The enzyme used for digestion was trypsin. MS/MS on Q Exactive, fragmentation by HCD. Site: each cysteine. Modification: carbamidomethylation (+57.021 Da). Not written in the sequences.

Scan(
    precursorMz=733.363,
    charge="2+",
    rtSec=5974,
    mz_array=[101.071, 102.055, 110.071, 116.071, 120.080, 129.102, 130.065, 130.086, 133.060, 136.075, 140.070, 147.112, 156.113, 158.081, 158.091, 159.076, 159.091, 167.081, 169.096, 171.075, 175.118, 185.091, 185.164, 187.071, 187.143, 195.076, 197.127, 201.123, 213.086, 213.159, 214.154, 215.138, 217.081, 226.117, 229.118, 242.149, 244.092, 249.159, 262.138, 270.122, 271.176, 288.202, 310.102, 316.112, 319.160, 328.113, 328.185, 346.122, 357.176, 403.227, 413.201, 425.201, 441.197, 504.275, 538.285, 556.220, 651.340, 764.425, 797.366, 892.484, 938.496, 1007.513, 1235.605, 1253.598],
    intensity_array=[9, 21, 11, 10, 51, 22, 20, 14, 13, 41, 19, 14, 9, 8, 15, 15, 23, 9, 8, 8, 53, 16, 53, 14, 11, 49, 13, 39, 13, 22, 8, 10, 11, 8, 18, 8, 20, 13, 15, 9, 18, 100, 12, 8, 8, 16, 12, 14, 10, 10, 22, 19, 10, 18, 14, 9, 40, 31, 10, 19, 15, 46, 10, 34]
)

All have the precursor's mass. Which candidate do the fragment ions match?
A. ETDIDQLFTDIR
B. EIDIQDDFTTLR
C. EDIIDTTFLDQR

A, namely ETDIDQLFTDIR.

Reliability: high, 99%
Fragment assignments: y2 (288.202), y1 (175.118), immonium F (120.080), y8 (1007.513), y5 (651.340), int(DI-CO) (201.123), y6 (764.425), a1 (102.055), int(DQ) (244.092), y7 (892.484), y4 (504.275), int(DI) (229.118), y2-NH3 (271.176), b3-H2O (328.113), y1-NH3 (158.091), b3 (346.122), b2-H2O (213.086), int(TD) (217.081), b7-H2O (797.366), b4-H2O (441.197), y3 (403.227), int(IDQ) (357.176), b5-H2O (556.220), immonium Q (101.071), int(QL) (242.149), int(QL-CO) (214.154)